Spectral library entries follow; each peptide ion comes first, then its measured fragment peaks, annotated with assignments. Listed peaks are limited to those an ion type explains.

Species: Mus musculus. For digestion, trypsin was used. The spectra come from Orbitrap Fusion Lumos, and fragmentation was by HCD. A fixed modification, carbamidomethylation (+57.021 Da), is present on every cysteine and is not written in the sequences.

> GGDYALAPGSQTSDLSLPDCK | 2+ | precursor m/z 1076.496
```text
1575.730 Th / 18 = y15
1504.696 Th / 100 = y14
1135.533 Th / 11 = y10
1034.492 Th / 7 = y9
832.430 Th / 14 = y7
788.368 Th / 9 = y15^2
753.355 Th / 15 = y14^2+i
752.850 Th / 14 = y14^2
719.339 Th / 8 = y6
648.302 Th / 22 = b7
632.307 Th / 13 = y5
630.285 Th / 8 = b7-H2O
620.302 Th / 17 = a7
577.261 Th / 17 = b6
549.266 Th / 7 = a6
519.223 Th / 68 = y4
464.177 Th / 27 = b5
436.186 Th / 11 = a5
393.138 Th / 6 = b4
370.171 Th / 8 = internal PGSQ
350.136 Th / 7 = internal DYA
348.190 Th / 10 = internal YAL
307.142 Th / 31 = y2
235.107 Th / 14 = internal YA
147.111 Th / 5 = y1
136.076 Th / 13 = immonium Y
```
Confidence: secure

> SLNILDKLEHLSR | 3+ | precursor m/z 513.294
```text
1110.614 Th / 9 = y9
997.545 Th / 18 = y8
754.425 Th / 19 = y6
669.386 Th / 57 = y11^2
660.873 Th / 15 = y11-NH3^2
641.338 Th / 17 = y5
612.363 Th / 33 = y10^2
555.816 Th / 46 = y9^2
499.274 Th / 20 = y8^2
446.590 Th / 11 = y11^3
441.765 Th / 13 = y7^2
375.233 Th / 10 = y3
315.167 Th / 18 = b3
256.649 Th / 9 = y4^2
201.123 Th / 27 = b2
175.118 Th / 9 = y1
173.128 Th / 100 = a2
```
Confidence: secure

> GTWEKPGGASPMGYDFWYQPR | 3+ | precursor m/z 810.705
```text
1460.646 Th / 22 = y11+i
1459.631 Th / 17 = y11
1362.590 Th / 32 = y10
1231.551 Th / 77 = y9
1174.527 Th / 27 = y8
1011.468 Th / 82 = y7
978.949 Th / 15 = y17^2
971.453 Th / 39 = b10
953.450 Th / 18 = b10-H2O
896.445 Th / 92 = y6
749.372 Th / 93 = y5
730.333 Th / 22 = y11^2
564.210 Th / 17 = internal PMGYD
563.294 Th / 100 = y4
474.199 Th / 18 = b4
400.231 Th / 26 = y3
370.173 Th / 16 = b7-NH3^2
327.145 Th / 17 = b3-H2O
283.140 Th / 22 = internal PGGA
272.171 Th / 74 = y2
255.145 Th / 24 = y2-NH3
175.119 Th / 20 = y1
159.091 Th / 69 = immonium W
159.078 Th / 14 = b2
136.076 Th / 69 = immonium Y
120.080 Th / 15 = immonium F
```
Confidence: secure

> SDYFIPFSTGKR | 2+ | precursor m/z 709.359
```text
1052.585 Th / 6 = y9
905.527 Th / 12 = y8
792.436 Th / 100 = y7
775.409 Th / 3 = y7-NH3
700.835 Th / 4 = p-NH3^2
695.385 Th / 4 = y6
626.278 Th / 3 = b5
598.291 Th / 3 = a5
548.313 Th / 3 = y5
513.199 Th / 15 = b4
485.205 Th / 10 = a4
424.225 Th / 3 = internal YFI
396.723 Th / 5 = y7^2
366.129 Th / 35 = b3
203.068 Th / 3 = b2
175.119 Th / 9 = y1
136.076 Th / 17 = immonium Y
120.080 Th / 4 = immonium F
```
Confidence: secure

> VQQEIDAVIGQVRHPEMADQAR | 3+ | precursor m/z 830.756
```text
1132.569 Th / 100 = y20^2+i
1132.075 Th / 56 = y20^2
1123.554 Th / 33 = y20-NH3^2
1123.065 Th / 11 = b20^2
1068.040 Th / 40 = y19^2
1003.522 Th / 39 = y18^2
946.977 Th / 59 = y17^2
917.412 Th / 9 = y8
889.454 Th / 32 = y16^2
853.942 Th / 17 = y15^2
804.410 Th / 31 = y14^2
747.866 Th / 20 = y13^2
485.237 Th / 10 = b4
374.214 Th / 16 = y3
356.193 Th / 10 = b3
228.134 Th / 36 = b2
211.108 Th / 12 = b2-NH3
175.119 Th / 9 = y1
```
Confidence: secure